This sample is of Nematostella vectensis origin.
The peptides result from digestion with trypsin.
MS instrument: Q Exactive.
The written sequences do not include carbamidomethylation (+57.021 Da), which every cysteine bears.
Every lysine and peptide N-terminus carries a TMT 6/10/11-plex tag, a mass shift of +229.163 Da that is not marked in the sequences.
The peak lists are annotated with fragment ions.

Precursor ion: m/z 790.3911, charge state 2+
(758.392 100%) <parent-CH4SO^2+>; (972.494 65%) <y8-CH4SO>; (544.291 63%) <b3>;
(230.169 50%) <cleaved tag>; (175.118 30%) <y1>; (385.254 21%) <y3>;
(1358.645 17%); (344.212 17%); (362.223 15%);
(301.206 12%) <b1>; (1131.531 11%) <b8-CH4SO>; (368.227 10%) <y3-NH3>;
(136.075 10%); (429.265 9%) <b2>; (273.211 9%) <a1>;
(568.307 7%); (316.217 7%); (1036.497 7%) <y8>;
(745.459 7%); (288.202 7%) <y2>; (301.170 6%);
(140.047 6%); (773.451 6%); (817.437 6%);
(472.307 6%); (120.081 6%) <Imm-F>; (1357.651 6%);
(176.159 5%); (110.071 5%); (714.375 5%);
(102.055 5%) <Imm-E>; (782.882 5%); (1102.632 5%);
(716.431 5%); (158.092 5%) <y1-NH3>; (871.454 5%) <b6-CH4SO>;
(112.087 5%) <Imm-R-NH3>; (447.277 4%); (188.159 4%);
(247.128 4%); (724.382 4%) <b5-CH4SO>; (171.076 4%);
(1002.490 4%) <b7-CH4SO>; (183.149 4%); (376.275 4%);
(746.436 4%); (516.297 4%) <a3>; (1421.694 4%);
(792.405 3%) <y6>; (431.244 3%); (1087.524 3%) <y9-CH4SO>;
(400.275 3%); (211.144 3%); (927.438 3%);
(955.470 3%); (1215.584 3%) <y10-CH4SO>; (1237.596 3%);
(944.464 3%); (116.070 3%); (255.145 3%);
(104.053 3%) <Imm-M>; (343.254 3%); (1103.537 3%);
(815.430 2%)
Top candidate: AQDPM(+15.99)FMEPLR, high, 95%
Modified residues: oxidation on M5
Elemental formula: C66[13C]4H111N16[15N]O20S2
Calculated mass: 1578.7737 Da
Precursor mass error: -3.8 ppm
Backbone bonds with an ion: 7 of 10
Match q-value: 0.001
Protein: PX domain-containing protein (NEMVEDRAFT_v1g87802, A7RNQ3)
Residues: 254-264
Species: Nematostella vectensis
Measured neutral mass: 1578.768 Da
Stretches of unproven order: P4-M5, F6-E8